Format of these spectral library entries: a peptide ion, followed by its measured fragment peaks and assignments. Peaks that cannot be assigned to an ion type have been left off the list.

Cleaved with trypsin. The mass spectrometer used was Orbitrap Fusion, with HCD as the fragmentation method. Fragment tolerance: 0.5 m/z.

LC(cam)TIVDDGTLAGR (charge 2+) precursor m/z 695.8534
157.09;7 [y1-H2O]
175.05;9 [y1]
215.12;10 [y2-NH3]
232.11;13 [y2]
246.10;14 [a2]
274.12;45 [b2]
303.19;10 [y3]
357.17;37 [b3-H2O]
358.15;11 [b3-H2O M+1]
375.16;32 [b3]
376.13;9 [b3 M+1]
398.27;31 [y4-H2O]
416.32;11 [y4]
470.24;14 [b4-H2O]
574.41;36 [y6]
575.35;14 [y6 M+1]
689.43;33 [y7]
690.47;17 [y7 M+1]
804.43;79 [y8]
805.35;31 [y8 M+1]
903.46;100 [y9]
904.45;56 [y9 M+1]
1016.52;40 [y10]
1017.55;27 [y10 M+1]
1099.60;5 [y11-H2O]
1117.59;84 [y11]
1118.59;70 [y11 M+1]
Confidence: firm, 99%

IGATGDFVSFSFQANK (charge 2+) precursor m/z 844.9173
129.06;29 [y1-H2O]
171.09;46 [b2]
242.11;45 [b3]
261.03;26 [y2]
343.14;20 [b4]
460.32;20 [y4]
694.34;39 [y6]
761.38;28 [b8]
841.52;39 [y7]
848.50;23 [b9]
928.49;100 [y8]
929.49;21 [y8 M+1]
1009.53;25 [y9-H2O]
1027.62;65 [y9]
1028.46;34 [y9 M+1]
1174.70;28 [y10]
1289.60;34 [y11]
1447.73;62 [y13]
Confidence: firm, 99%

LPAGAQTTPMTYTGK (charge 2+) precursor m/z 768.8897
129.08;15 [y1-H2O]
136.02;11 [Y immonium]
147.14;10 [y1]
183.14;21 [a2]
186.06;9 [y2-H2O]
204.11;27 [y2]
211.10;25 [b2]
282.10;15 [b3]
305.16;26 [y3]
339.32;10 [b4]
410.16;17 [b5]
468.27;22 [y4]
521.17;9 [b6-NH3]
538.31;14 [b6]
712.33;100 [y14^2]
740.41;12 [b8]
759.98;28 [prec-H2O^2]
797.41;58 [y7]
798.35;18 [y7 M+1]
898.41;31 [y8]
999.49;49 [y9]
1000.42;20 [y9 M+1]
1110.53;15 [y10-NH3]
1127.54;30 [y10]
1128.45;11 [y10 M+1]
1198.53;16 [y11]
1255.55;46 [y12]
1256.59;14 [y12 M+1]
1326.57;37 [y13]
1327.51;16 [y13 M+1]
Confidence: firm, 99%

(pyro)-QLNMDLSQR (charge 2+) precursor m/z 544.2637
175.05;40 [y1]
197.15;25 [a2]
225.14;17 [b2]
303.14;11 [y2]
339.27;100 [b3]
390.19;89 [y3]
391.19;12 [y3 M+1]
470.26;16 [b4]
503.38;57 [y4]
504.26;16 [y4 M+1]
535.46;16 [prec-H2O^2]
568.21;18 [b5-NH3]
618.33;82 [y5]
619.38;27 [y5 M+1]
749.37;43 [y6]
750.36;11 [y6 M+1]
Confidence: firm, 99%

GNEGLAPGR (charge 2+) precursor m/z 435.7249
144.14;3 [a2]
155.05;23 [b2-NH3]
172.10;39 [b2]
175.19;13 [y1]
232.19;4 [y2]
284.13;18 [b3-NH3]
301.14;8 [b3]
311.20;3 [y3-H2O]
312.23;18 [y3-NH3]
329.26;75 [y3]
340.18;3 [b4-H2O]
341.14;30 [b4-NH3 or y7-H2O^2]
358.13;2 [b4]
383.26;6 [y4-NH3]
400.27;100 [y4]
401.25;24 [y4 M+1]
454.21;4 [b5-NH3]
513.37;32 [y5]
514.35;11 [y5 M+1]
525.29;3 [b6-NH3]
570.39;89 [y6]
571.35;34 [y6 M+1]
681.39;6 [y7-H2O]
699.34;32 [y7]
700.36;16 [y7 M+1]
Confidence: firm, 99%